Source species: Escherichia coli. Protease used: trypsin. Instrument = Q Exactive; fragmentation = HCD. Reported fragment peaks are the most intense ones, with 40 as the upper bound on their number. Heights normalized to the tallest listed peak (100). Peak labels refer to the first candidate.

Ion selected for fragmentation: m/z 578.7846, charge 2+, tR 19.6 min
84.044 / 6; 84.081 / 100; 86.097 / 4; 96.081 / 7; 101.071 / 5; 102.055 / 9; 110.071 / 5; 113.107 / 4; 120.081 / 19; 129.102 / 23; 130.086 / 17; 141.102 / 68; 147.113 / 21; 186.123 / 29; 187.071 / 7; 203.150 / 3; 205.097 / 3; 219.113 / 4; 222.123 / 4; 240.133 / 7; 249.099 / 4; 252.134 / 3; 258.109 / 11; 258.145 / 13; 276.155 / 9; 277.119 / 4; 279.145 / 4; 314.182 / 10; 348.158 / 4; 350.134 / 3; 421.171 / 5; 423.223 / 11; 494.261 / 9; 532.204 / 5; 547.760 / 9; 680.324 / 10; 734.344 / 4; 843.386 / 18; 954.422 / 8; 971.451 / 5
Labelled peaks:
mz,ion
147.113,y(1)
276.155,y(2)
423.223,y(3)
494.261,y(4)
680.324,y(6)
843.386,y(7)
971.451,y(8)
186.123,b(1)
314.182,b(2)
734.344,b(6)
129.102,y(1)-18
130.086,y(1)-17
258.145,y(2)-18
954.422,y(8)-17
258.109,int GEA
348.158,int EAF
350.134,int YGE
421.171,int YGEA
84.044,E-18 immonium
84.081,K-17 immonium
101.071,Q immonium
102.055,E immonium
120.081,F immonium
Call: [Carbamidomethyl]-KQYGEAFEK (favoured); else K[Carbamidomethyl]QYGEAFEK (outside chance)